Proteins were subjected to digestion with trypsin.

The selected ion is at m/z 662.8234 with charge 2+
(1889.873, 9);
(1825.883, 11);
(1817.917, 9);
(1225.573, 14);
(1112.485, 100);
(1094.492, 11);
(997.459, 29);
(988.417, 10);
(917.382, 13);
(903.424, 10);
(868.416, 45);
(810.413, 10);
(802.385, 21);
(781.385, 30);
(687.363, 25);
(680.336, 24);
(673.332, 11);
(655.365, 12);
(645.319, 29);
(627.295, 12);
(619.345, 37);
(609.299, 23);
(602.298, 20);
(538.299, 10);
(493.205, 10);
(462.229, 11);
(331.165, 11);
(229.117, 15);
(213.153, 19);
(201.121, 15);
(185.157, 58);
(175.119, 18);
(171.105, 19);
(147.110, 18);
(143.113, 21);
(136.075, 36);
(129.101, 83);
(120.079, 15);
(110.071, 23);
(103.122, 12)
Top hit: VLDESTAFSAER
Probability: 0.99
Also possible: none close
Mods: none
Error: +1.2 ppm
Cleavages seen: 9 of 11
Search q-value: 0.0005
Ions assigned: y1 +R at 175.12, y4 +SAE at 462.23, y5 +F at 609.30, y6 +A at 680.34, y7 +T at 781.39, y8 +S at 868.42, y9 +E at 997.46, y10 +D at 1112.49, y11 +L at 1225.57, b6-H2O at 627.30, immonium F at 120.08